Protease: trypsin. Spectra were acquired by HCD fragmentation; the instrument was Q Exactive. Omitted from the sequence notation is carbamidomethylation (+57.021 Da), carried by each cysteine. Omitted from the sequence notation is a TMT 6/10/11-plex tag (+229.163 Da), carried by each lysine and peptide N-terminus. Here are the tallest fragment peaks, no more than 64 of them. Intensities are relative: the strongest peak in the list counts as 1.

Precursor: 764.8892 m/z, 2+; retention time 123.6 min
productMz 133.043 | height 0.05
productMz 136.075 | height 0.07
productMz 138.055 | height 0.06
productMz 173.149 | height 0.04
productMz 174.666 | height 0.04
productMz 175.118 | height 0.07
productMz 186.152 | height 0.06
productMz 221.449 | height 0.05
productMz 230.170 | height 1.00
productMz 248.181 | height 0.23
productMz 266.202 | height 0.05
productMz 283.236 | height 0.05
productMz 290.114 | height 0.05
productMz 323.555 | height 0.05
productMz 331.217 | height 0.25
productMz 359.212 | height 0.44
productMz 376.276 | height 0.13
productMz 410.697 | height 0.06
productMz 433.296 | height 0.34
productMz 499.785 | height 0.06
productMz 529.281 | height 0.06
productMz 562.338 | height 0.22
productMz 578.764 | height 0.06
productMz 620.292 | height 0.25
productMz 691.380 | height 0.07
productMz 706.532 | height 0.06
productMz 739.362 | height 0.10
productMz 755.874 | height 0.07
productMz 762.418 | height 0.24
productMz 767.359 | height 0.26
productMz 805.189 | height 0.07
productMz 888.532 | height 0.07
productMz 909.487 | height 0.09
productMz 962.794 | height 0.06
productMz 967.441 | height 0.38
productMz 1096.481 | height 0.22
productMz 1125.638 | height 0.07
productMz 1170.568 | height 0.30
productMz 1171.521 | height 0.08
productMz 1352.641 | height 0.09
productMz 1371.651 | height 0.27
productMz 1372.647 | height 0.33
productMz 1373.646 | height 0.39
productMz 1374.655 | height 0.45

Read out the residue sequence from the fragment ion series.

The neutral mass is 1527.764 Da for the 2+ precursor at m/z 764.8892.

y series from the C-terminal end, starting value H2O + H+ (19.018):
y1 376.276: +357.258 = K(+229.16)
y2 433.296: +57.020 = G
y3 562.338: +129.042 = E
y4 691.380: +129.042 = E
y5 762.418: +71.038 = A
y6 909.487: +147.069 = F
y8 1170.568: +261.081 = a gap, perhaps C(+57.02) + T, or M(+15.99) + N
How far from the last y ion to MH+? 358.20 = E with the terminal +229.16

We read the b series from the N-terminus, starting from a proton (1.007):
b1 359.212: +358.205 = E with the terminal +229.16
b3 620.292: +261.080 = a gap, perhaps C(+57.02) + T, or M(+15.99) + N
b4 767.359: +147.067 = F
b6 967.441: +200.082 = a gap, perhaps A + E
b7 1096.481: +129.040 = E
Beyond the last b ion, up to the whole peptide (MH+, less water): 414.28 = a gap, perhaps G + K(+229.16)

Sequence with mass gaps: E[261.080 Da]FAEEGK.

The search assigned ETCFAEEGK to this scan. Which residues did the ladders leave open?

- TC(cam): calculated 261.078, observed 261.080
Calculated mass 1527.764 Da; observed 1527.764 Da.

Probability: 0.99
Annotation: 230.170 intact tag, 359.212 b(1), 967.441 b(6), 433.296 y(2), 1170.568 y(8), 767.359 b(4), 620.292 b(3), 331.217 a(1), 762.418 y(5), 1096.481 b(7), 562.338 y(3), 376.276 y(1), 739.362 a(4), 909.487 y(6), 691.380 y(4), 133.043 C(cam) immonium